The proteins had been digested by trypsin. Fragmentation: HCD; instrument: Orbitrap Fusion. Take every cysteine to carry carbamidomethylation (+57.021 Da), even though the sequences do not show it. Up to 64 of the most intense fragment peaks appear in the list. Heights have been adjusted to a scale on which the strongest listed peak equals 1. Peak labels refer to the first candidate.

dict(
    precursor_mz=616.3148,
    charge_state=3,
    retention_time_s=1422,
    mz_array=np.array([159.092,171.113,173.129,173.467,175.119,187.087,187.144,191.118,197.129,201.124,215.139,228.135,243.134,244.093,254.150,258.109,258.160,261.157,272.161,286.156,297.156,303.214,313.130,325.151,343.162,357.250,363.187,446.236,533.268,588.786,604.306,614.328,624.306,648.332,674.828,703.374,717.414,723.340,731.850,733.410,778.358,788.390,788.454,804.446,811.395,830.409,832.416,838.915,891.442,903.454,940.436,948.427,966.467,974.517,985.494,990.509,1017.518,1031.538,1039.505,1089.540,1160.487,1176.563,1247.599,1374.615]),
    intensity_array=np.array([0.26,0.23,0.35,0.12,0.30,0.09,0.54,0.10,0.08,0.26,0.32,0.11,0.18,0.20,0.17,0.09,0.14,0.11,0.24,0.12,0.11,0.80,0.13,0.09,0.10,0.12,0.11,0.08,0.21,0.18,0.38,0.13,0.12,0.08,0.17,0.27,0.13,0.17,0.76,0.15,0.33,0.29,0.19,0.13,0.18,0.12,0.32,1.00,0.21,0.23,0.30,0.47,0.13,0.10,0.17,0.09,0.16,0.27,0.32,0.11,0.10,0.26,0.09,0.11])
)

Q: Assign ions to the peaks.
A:
- y1, 175.119
- y2, 303.214
- y5, 648.332
- y6, 811.395
- y7, 940.436
- y8, 1039.505
- y9, 1176.563
- y9++, 588.786
- y10, 1247.599
- y10++, 624.306
- y11++, 674.828
- y12++, 731.850
- y13++, 788.390
- y14++, 838.915
- b2, 171.113
- b3, 272.161
- y12-NH3++, 723.340
- y14-NH3++, 830.409
- b3-H2O, 254.150
- int IT-CO, 187.144
- int IT-H2O, 197.129
- int IT, 215.139
- int IN, 228.135

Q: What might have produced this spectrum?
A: GITINTAHVEYQ[+0.9840]TDKR 0.95